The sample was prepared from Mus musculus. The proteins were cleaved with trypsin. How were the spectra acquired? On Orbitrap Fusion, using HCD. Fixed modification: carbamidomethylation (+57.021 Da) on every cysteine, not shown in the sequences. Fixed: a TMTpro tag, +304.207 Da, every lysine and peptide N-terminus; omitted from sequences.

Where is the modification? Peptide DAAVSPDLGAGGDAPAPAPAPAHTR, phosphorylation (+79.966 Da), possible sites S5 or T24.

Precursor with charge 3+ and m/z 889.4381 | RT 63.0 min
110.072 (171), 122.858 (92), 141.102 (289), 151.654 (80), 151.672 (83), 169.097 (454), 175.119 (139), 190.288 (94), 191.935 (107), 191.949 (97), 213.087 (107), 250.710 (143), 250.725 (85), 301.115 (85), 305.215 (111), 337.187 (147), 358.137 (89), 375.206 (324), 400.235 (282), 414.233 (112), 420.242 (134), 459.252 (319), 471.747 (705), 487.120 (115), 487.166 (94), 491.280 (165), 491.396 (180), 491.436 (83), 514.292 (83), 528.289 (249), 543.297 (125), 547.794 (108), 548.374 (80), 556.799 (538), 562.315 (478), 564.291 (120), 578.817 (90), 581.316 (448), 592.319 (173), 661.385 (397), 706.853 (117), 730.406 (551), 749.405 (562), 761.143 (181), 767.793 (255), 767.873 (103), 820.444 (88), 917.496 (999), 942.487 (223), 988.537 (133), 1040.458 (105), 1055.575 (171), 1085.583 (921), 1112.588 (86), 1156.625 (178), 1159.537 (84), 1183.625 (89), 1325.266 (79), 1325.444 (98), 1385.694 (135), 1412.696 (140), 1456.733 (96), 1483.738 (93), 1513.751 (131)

S5, not T24, is consistent with y7 at 749.405, y9 at 917.496 and y11 at 1085.583. The modification lies on S5, hence DAAVS[+79.9663]PDLGAGGDAPAPAPAPAHTR.

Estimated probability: 99%
Peak assignments: 917.50 y9 | 1085.58 y11 | 749.41 y7 | 730.41 b5-H3PO4 | 562.32 b3 | 169.10 int. AP | 581.32 y5 | 661.39 b4 | 375.21 y7++ | 459.25 y9++ | 141.10 int. AP-CO | 942.49 b7-H3PO4 | 1156.63 y12 | 110.07 imm(H) | 1055.58 b8-H3PO4 | 491.28 b2 | 337.19 int. APAP | 1412.70 b13-H3PO4 | 175.12 y1 | 1385.69 y15 | 420.24 b1 | 988.54 y10 | 1513.75 y17 | 543.30 y11++ | 564.29 y5-NH3 | 305.22 intact tag | 213.09 int. PD | 1040.46 b7 | 1456.73 y16 | 1483.74 b14-H3PO4 | 578.82 y12++ | 1183.63 b10-H3PO4 | 820.44 y8 | 1112.59 b9-H3PO4 | 301.12 int. AGGD